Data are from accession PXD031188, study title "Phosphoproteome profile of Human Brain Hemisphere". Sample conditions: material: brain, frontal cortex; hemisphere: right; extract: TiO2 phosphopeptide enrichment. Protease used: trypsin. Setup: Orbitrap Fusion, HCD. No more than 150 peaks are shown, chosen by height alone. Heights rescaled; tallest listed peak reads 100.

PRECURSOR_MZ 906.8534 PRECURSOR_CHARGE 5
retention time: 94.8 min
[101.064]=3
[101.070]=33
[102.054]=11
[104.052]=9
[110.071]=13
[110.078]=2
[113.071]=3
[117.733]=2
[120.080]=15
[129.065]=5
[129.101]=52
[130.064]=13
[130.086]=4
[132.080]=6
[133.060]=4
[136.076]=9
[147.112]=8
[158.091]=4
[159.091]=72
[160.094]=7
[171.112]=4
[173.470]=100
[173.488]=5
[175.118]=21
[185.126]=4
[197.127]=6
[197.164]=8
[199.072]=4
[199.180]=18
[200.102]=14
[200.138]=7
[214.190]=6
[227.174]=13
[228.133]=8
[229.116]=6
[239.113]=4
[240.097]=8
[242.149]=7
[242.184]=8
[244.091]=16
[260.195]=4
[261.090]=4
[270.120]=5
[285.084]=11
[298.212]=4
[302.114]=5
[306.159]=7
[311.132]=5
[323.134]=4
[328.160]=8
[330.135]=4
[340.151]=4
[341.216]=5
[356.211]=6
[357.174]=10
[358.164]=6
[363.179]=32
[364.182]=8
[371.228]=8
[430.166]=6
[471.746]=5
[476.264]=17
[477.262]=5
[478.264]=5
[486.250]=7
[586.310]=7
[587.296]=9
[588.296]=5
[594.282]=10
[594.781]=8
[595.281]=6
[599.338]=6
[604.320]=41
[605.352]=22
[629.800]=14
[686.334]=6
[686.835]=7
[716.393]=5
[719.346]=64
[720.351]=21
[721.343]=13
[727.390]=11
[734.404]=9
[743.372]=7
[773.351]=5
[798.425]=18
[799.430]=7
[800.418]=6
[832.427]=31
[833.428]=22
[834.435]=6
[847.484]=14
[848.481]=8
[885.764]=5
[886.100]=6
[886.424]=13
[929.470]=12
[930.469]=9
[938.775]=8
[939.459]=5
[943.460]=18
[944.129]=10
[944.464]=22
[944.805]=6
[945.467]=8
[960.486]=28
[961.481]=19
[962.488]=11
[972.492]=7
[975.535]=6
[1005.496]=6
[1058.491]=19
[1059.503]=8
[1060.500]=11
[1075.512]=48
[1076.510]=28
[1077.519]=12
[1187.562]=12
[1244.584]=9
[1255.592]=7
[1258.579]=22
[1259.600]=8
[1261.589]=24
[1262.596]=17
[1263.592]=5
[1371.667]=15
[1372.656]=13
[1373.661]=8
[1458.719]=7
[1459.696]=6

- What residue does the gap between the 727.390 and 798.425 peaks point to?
  The residue matching the gap of 71.035 is alanine (A), residue mass 71.037.

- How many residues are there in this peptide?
  40 amino acid residues.

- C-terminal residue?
  Arginine, i.e. R.

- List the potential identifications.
  KIEDLGAAMEEALILDNKYTEHSTVGLAQQWDQLDQLGMR
ID confidence: 99%

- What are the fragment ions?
  y1 at 175.118; y2 at 306.159; y3 at 363.179; y4 at 476.264; y5 at 604.320; y6 at 719.346; y7 at 832.427; y8 at 960.486; y9 at 1075.512; y10 at 1261.589; b2 at 242.184; b3 at 371.228; b4 at 486.250; b5 at 599.338; b7 at 727.390; b8 at 798.425; b9 at 929.470; b11 at 1187.562; b11²⁺ at 594.282; b12 at 1258.579; b12²⁺ at 629.800; b13 at 1371.667; b13²⁺ at 686.334; y1-NH3 at 158.091; y5-NH3 at 587.296; y8-NH3 at 943.460; y8-H2O²⁺ at 471.746; y9-NH3 at 1058.491; y10-NH3 at 1244.584; a2 at 214.190; int. GA at 129.065; int. LG at 171.112; int. AL at 185.126; int. LI-CO at 199.180; int. AQ at 200.102; int. LI at 227.174; int. DL at 229.116; int. QL at 242.149; int. DQ at 244.091; int. ME at 261.090; int. ALI at 298.212; int. WD at 302.114; int. AQQ at 328.160; int. VGLA at 341.216; int. DQL at 357.174; int. QWD at 430.166; Imm-Q at 101.070; Imm-E at 102.054; Imm-M at 104.052; Imm-H at 110.071; Imm-Y at 136.076; Imm-W at 159.091; Imm-W 13C at 160.094; y3 13C at 364.182; y5-NH3 13C at 588.296; b11²⁺ 13C at 594.781; b11²⁺ 13C2 at 595.281; b13²⁺ 13C at 686.835; y6 13C at 720.351; b8 13C at 799.430; y7 13C at 833.428; y7 13C2 at 834.435; b9 13C at 930.469; y8 13C at 961.481; y8 13C2 at 962.488; y9-NH3 13C at 1059.503; y9 13C at 1076.510; y9 13C2 at 1077.519; y10 13C at 1262.596; y10 13C2 at 1263.592

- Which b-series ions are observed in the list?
  b2, b3, b4, b5, b7, b8, b9, b11, b12 and b13.

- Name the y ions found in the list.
  y1, y2, y3, y4, y5, y6, y7, y8, y9 and y10.

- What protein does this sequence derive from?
  Spectrin alpha chain, non-erythrocytic 1 (SPTAN1, Q13813), residues 2264 to 2303.